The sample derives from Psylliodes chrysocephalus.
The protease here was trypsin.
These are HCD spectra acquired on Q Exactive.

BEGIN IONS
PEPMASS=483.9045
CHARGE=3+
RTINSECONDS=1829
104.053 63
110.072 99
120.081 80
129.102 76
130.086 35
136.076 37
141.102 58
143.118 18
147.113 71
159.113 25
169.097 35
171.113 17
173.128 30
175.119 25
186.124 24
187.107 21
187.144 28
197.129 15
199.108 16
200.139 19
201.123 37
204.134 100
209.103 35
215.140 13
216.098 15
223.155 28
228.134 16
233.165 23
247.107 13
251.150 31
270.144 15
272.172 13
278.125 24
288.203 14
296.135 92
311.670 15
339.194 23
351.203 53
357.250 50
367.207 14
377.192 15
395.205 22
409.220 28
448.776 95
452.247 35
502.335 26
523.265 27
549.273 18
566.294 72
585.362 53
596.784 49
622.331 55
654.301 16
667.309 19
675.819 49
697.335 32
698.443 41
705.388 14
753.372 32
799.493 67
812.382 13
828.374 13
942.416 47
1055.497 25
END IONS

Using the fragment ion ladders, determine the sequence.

The neutral mass is 1448.692 Da for the 3+ precursor at m/z 483.9045.

y series, C-terminal end first, starting from the mass of water plus a proton (19.018):
y1 147.113: +128.095 = K
y2 204.134: +57.021 = G
y3 351.203: +147.069 = F
y4 452.247: +101.044 = T
y5 566.294: +114.047 = N
y6 697.335: +131.041 = M
y7 828.374: +131.039 = M
y8 942.416: +114.042 = N
y9 1055.497: +113.081 = L/I
Last y ion to whole peptide (MH+): 394.20 = a stretch that the mass alone does not identify

Stepping through the b ions from the N-terminus, beginning from a proton (1.007):
b2 187.107: +186.100 = perhaps S + V (order unknown)
b4 395.205: +208.098 = perhaps A + H (order unknown)
b6 622.331: +227.126 = perhaps A + R, or L/I + N, or Q + V (order unknown)
b7 753.372: +131.041 = M

That gives [186.100 Da][208.098 Da]LNMMNTFGK; these steps do not settle the rest. L is written for L/I.

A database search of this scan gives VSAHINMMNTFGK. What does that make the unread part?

186.100 = VS (calculated 186.100)
208.098 = AH (calculated 208.096)
Calculated mass 1448.690 Da; observed 1448.692 Da.

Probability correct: 99%
Fragment annotation:
y1 147.113
y2 204.134
y3 351.203
y4 452.247
y5 566.294
y6 697.335
y7 828.374
y8 942.416
y9 1055.497
y10^2 596.784
y12^2 675.819
b2 187.107
b4 395.205
b6 622.331
b6^2 311.670
b7 753.372
b7^2 377.192
y1-18 129.102
y1-17 130.086
y2-18 186.124
y12-17^2 667.309
b2-18 169.097
a2 159.113
a4 367.207
int(IN-28) 200.139
int(AH) 209.103
int(NT) 216.098
int(HI-28) 223.155
int(IN) 228.134
int(HI) 251.150
int(SAH-18) 278.125
int(SAH) 296.135
int(SAHI) 409.220
immonium M 104.053
immonium H 110.072
immonium F 120.081